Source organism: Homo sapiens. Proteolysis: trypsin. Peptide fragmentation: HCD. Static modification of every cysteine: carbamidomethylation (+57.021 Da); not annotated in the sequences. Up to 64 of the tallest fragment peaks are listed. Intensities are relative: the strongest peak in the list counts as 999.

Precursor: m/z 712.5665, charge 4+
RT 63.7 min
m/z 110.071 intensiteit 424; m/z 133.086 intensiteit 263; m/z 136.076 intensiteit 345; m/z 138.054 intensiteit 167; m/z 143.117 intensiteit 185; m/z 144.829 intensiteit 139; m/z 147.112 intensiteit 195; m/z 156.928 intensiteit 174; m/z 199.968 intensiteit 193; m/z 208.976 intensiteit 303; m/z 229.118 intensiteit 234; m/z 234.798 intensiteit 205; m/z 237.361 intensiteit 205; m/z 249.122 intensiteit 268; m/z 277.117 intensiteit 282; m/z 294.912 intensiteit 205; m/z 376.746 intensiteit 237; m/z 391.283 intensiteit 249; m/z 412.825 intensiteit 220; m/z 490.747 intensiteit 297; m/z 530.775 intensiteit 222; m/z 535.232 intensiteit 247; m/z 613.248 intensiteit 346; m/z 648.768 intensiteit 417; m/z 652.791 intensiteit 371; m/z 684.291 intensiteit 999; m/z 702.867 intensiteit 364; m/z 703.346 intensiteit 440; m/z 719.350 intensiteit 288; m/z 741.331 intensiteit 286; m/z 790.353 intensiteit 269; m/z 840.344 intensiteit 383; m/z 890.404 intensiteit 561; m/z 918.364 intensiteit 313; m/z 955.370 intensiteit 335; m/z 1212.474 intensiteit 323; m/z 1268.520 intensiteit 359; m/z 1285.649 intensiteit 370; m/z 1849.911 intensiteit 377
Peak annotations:
y1: 147.112
y8: 890.404
y11(2+): 613.248
y12(2+): 648.768
y13(2+): 684.291
y15(2+): 790.353
b2: 277.117
b7: 840.344
b8: 955.370
b11: 1268.520
a2: 249.122
internal EV: 229.118
H immonium: 110.071
Y immonium: 136.076
Plausible peptides:
* FEVEDGYDLEAVLAAM[Oxidation]GMGDAFSEHK | 50%
* FEVEDGYDLEAVLAAMGM[Oxidation]GDAFSEHK | 40%
The peaks do not settle the modification site.
Protein: Serpin B13 (SERPINB13, Q9UIV8)
Residues: 288-313